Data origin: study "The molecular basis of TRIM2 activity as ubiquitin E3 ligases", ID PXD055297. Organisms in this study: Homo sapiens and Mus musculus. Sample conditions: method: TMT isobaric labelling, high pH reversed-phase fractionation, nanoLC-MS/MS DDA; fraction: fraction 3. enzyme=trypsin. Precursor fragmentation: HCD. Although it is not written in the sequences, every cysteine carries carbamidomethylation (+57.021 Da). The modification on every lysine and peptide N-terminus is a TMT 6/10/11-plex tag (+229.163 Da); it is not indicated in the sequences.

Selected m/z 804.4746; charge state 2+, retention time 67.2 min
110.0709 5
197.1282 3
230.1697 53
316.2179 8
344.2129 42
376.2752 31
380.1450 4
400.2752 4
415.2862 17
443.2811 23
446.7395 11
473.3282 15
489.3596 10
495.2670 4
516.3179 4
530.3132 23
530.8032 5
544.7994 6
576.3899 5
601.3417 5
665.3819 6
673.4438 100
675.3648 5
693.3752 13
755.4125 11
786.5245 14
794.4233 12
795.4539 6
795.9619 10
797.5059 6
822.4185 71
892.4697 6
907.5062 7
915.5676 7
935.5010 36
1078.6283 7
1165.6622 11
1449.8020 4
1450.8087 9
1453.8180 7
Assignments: 230.1697 [cleaved tag], 316.2179 [a1], 344.2129 [b1], 376.2752 [y1], 380.1450 [SYE internal], 415.2862 [a2], 443.2811 [b2], 489.3596 [y2], 530.3132 [b3], 576.3899 [y3], 665.3819 [a4], 673.4438 [y4], 675.3648 [b4-H2O], 693.3752 [b4], 786.5245 [y5], 794.4233 [a5], 795.9619 [p-NH3^2], 822.4185 [b5], 907.5062 [a6], 915.5676 [y6], 935.5010 [b6], 1078.6283 [y7], 1165.6622 [y8]
Suggested sequence: NVSYEIPSLK
Reliability: confident, 99%
Lower-ranked matches: -
Modified residues: only the fixed ones; Elemental formula: C68[13C]8H124N14[15N]2O21; Calculated mass: 1606.9336 Da; Share of listed intensity explained: 82%; Bond coverage: 9 of 9; Protein match: CDK5 regulatory subunit-associated protein 3 (Cdk5rap3, Q99LM2)